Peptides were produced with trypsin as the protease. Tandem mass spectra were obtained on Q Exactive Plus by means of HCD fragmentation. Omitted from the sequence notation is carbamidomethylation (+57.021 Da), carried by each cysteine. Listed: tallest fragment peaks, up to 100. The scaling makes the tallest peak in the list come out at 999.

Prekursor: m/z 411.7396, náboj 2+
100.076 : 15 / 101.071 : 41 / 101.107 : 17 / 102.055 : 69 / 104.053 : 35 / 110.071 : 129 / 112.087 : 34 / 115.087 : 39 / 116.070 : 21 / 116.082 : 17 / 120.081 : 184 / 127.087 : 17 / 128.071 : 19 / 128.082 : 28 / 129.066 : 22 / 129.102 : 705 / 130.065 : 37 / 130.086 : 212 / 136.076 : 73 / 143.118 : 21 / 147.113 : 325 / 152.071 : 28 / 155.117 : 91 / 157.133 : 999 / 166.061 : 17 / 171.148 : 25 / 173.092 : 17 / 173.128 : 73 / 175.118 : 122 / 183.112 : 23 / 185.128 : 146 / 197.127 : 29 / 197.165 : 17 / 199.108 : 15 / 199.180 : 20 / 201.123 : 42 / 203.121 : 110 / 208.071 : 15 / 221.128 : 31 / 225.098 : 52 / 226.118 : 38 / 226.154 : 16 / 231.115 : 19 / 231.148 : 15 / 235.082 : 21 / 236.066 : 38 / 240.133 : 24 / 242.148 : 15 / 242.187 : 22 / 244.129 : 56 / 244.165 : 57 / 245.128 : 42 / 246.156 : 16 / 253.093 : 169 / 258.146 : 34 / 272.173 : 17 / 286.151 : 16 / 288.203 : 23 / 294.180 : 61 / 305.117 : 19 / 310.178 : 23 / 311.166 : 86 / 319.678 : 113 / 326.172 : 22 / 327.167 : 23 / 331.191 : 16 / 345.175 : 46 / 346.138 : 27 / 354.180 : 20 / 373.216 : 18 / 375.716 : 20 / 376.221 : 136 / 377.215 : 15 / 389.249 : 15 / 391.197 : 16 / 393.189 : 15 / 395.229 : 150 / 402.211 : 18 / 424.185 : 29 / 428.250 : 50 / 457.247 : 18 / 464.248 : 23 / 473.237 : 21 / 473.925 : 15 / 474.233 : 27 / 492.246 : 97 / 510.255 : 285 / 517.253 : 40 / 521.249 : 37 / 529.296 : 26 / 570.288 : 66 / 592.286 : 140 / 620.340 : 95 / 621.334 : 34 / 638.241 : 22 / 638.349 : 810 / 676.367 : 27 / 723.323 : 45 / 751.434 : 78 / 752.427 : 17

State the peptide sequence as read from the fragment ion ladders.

Charge 2+ and m/z 411.7396 put the neutral mass of the precursor at 821.465 Da.

With water plus a proton (19.018) as the starting point, the y ladder from the C-terminus reads:
y1 147.113: +128.095 = K
y2 294.180: +147.067 = F
y3 395.229: +101.049 = T
y4 510.255: +115.026 = D
y5 638.349: +128.094 = K
y6 751.434: +113.085 = L/I
From: last y ion; to: whole peptide (MH+); difference: 71.04 = A

b series | from N-terminus | start H+ (1.007):
b2 185.128: +184.121 = a gap that may be A + L/I (this step gives no order)
b4 428.250: +243.122 = a gap that may be D + K, or R + S (this step gives no order)
b5 529.296: +101.046 = T
b6 676.367: +147.071 = F
Between the last b ion and the whole peptide (MH+ - H2O): 128.09 = K

matched_peptide = AIKDTFK; calculated_mass = 821.465 Da. The steps do not tell L from I, so the letters chosen there are not shown by the ladders.

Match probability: 99%
Fragment annotation: 157.13 a2, 638.35 y5, 129.10 y1-H2O, 147.11 y1, 510.26 y4, 130.09 y1-NH3, 120.08 Imm-F, 395.23 y3, 185.13 b2, 376.22 y6 2+, 319.68 y5 2+, 492.25 y4-H2O, 620.34 y5-H2O, 311.17 y5-NH3 2+, 751.43 y6, 294.18 y2, 244.13 int(KD), 428.25 b4, 345.18 int(KDT), 676.37 b6, 529.30 b5, 327.17 int(KDT-H2O), 242.19 int(IK), 101.11 Imm-K, 377.22 y3-H2O